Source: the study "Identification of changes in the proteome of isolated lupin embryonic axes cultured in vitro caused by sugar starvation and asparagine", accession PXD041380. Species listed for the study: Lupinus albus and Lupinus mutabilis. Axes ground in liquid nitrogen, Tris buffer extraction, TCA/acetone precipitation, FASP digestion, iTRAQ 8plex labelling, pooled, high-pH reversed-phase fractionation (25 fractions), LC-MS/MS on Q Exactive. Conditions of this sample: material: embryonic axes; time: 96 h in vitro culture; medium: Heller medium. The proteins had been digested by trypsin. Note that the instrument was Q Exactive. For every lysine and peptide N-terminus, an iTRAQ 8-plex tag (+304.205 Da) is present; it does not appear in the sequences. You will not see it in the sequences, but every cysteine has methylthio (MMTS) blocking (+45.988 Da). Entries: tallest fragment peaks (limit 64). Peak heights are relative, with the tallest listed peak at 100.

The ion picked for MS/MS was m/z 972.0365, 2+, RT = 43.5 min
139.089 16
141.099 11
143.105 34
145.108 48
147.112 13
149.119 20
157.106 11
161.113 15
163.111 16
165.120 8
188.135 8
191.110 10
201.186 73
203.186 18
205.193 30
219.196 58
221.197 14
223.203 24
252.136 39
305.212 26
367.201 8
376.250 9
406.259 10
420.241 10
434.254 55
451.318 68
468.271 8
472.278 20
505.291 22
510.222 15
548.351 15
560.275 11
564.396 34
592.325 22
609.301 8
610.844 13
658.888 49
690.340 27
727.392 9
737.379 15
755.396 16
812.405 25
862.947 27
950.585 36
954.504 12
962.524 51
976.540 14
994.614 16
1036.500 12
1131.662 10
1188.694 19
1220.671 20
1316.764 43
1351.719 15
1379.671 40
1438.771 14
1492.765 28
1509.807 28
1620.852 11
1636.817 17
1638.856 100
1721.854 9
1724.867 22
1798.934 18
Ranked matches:
  EASYGHSTLEIK - 99%
Chemical formula: C72[13C]14H139N21[15N]2O27; Calculated mass: 1942.0621 Da; Precursor mass error: -1.9 ppm; Share of listed intensity explained: 33%; Backbone bonds with an ion: 9 of 11; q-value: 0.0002; Observed mass: 1942.058 Da; Order not fixed by the main ion series: T8-E10
Peak annotations: y1 = 451.318, b1 = 434.254, b10 = 1379.671, y2 = 564.396, y11 = 1509.807, b11 = 1492.765, b10++ = 690.340, intact tag = 305.212, b5 = 812.405, b3 = 592.325, b2 = 505.291, y8 = 1188.694, b4 = 755.396, y6 = 994.614, b4-H2O = 737.379, y10 = 1438.771, b7 = 1036.500, b8-H2O++ = 560.275, a1 = 406.259, y7 = 1131.662, a4 = 727.392